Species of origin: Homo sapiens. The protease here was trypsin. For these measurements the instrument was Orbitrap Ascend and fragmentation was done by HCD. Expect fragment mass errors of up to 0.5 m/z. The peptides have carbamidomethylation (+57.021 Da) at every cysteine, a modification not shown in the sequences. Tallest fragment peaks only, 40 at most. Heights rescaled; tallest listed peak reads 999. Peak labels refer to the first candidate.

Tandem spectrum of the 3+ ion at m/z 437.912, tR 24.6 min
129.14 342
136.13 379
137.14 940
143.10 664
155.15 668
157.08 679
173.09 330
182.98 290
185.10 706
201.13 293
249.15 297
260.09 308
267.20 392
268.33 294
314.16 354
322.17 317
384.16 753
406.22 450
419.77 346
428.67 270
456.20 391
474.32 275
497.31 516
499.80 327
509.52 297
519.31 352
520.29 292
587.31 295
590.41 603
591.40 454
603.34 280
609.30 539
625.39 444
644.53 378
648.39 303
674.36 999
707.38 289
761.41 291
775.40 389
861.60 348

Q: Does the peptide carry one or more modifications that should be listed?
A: Yes, specifically a heavy SILAC label on K12.

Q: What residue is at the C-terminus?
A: K (lysine).

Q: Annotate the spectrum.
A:
y1-H2O 137.14
y1 155.15
a2 157.08
b2 185.10
b3 314.16
y3 406.22
y9++ 499.80
y4 519.31
y5 590.41
b6 609.30
y8 861.60

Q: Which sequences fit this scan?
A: ALEHSALAINHK(+8) (very high, 99%)